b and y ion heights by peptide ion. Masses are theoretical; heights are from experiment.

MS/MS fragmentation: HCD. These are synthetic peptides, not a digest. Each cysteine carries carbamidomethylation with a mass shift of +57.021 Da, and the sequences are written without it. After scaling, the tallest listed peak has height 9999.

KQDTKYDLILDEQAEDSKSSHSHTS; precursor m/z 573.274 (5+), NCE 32
(106.05) 671 = y(1)
(207.10) 1612 = y(2)
(257.16) 619 = b(2)
(284.63) 163 = y(5)^2
(319.82) 110 = y(9)^3
(344.16) 1728 = y(3)
(358.16) 818 = y(10)^3
(371.66) 276 = y(7)^2
(372.19) 1691 = b(3)
(382.70) 181 = b(6)^2
(401.17) 237 = y(11)^3
(406.90) 117 = b(10)^3
(424.85) 1006 = y(12)^3
(431.19) 1637 = y(4)
(435.71) 574 = y(8)^2
(440.21) 1936 = b(7)^2
(467.54) 151 = y(13)^3
(473.24) 1039 = b(4)
(479.22) 4006 = y(9)^2
(488.25) 1349 = b(12)^3
(496.76) 6103 = b(8)^2
(536.74) 4436 = y(10)^2
(553.30) 7411 = b(9)^2
(568.25) 1011 = y(5)
(586.59) 181 = y(16)^3
(601.26) 5073 = y(11)^2
(609.84) 2715 = b(10)^2
(624.29) 302 = y(17)^3
(636.78) 9999 = y(12)^2
(655.28) 947 = y(6)
(667.35) 8359 = b(11)^2
(700.81) 776 = y(13)^2
(731.87) 2378 = b(12)^2
(742.31) 2224 = y(7)
(764.39) 433 = b(6)
(765.33) 486 = y(14)^2
(795.90) 552 = b(13)^2
(822.84) 793 = y(15)^2
(831.42) 234 = b(14)^2
(870.41) 513 = y(8)
(879.42) 1088 = b(7)
(957.44) 543 = y(9)
(992.50) 1093 = b(8)
(1072.47) 496 = y(10)
(1105.59) 1050 = b(9)
(1218.67) 170 = b(10)

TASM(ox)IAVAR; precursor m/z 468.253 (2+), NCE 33
(173.09) 6010 = b(2)
(175.12) 4721 = y(1)
(246.16) 1300 = y(2)
(260.12) 817 = b(3)
(338.69) 421 = y(6)^2
(345.22) 2527 = y(3)
(382.21) 676 = y(7)^2
(407.16) 643 = b(4)
(416.26) 9638 = y(4)
(529.35) 9999 = y(5)
(676.38) 1706 = y(6)
(761.39) 620 = b(8)
(763.41) 4670 = y(7)

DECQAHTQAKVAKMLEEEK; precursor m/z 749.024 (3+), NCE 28
(147.11) 7778 = y(1)
(245.08) 5988 = b(2)
(276.16) 5343 = y(2)
(405.11) 4531 = b(3)
(405.20) 2854 = y(3)
(489.25) 2609 = y(8)^2
(521.21) 1587 = b(9)^2
(533.17) 1066 = b(4)
(534.24) 2110 = y(4)
(538.79) 1389 = y(9)^2
(604.20) 1933 = b(5)
(634.79) 7658 = b(11)^2
(638.35) 1663 = y(11)^2
(647.32) 3291 = y(5)
(670.31) 3561 = b(12)^2
(734.35) 4862 = b(13)^2
(741.26) 2383 = b(6)
(752.91) 6118 = y(13)^2
(778.37) 6711 = y(6)
(799.87) 1692 = b(14)^2
(821.44) 9078 = y(14)^2
(842.31) 1888 = b(7)
(856.95) 9999 = y(15)^2
(906.46) 4833 = y(7)
(920.98) 4963 = y(16)^2
(977.50) 7648 = y(8)
(985.46) 6316 = b(17)^2
(1001.00) 7752 = y(17)^2
(1049.98) 3499 = b(18)^2
(1076.57) 3936 = y(9)

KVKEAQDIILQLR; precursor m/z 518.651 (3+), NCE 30
(175.12) 548 = y(1)
(208.63) 47 = y(3)^2
(228.17) 427 = b(2)
(265.18) 572 = y(4)^2
(278.68) 65 = b(5)^2
(288.20) 758 = y(2)
(321.72) 570 = y(5)^2
(342.71) 196 = b(6)^2
(356.27) 157 = b(3)
(378.26) 161 = y(6)^2
(400.22) 4331 = b(7)^2
(416.26) 3335 = y(3)
(456.76) 2798 = b(8)^2
(485.31) 168 = b(4)
(499.80) 441 = y(8)^2
(513.30) 1841 = b(9)^2
(529.35) 9999 = y(4)
(556.35) 368 = b(5)
(569.85) 144 = b(10)^2
(633.87) 74 = b(11)^2
(642.43) 9208 = y(5)
(663.89) 570 = y(11)^2
(684.40) 510 = b(6)
(713.42) 752 = y(12)^2
(755.51) 1108 = y(6)
(799.43) 2005 = b(7)
(870.54) 1233 = y(7)
(912.51) 1633 = b(8)
(998.60) 65 = y(8)
(1025.60) 330 = b(9)
(1069.64) 42 = y(9)
(1138.68) 47 = b(10)
(1198.68) 75 = y(10)

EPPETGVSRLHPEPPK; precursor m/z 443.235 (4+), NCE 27
(147.11) 1279 = y(1)
(171.11) 343 = y(3)^2
(227.10) 3493 = b(2)
(244.17) 1116 = y(2)
(284.16) 1955 = y(5)^2
(324.16) 435 = b(3)
(341.22) 3178 = y(3)
(401.88) 358 = b(11)^3
(439.91) 431 = y(12)^3
(477.24) 448 = b(13)^3
(515.28) 9999 = y(14)^3
(602.31) 1800 = b(11)^2
(608.84) 586 = y(11)^2
(650.84) 477 = b(12)^2
(659.37) 1893 = y(12)^2
(723.89) 845 = y(13)^2

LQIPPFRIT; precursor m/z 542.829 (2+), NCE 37
(120.07) 97 = y(1)
(242.15) 7275 = b(2)
(317.19) 566 = y(5)^2
(355.23) 340 = b(3)
(365.72) 2250 = y(6)^2
(389.25) 111 = y(3)
(536.32) 255 = y(4)
(633.37) 2524 = y(5)
(730.42) 9999 = y(6)
(843.51) 2457 = y(7)
(971.57) 45 = y(8)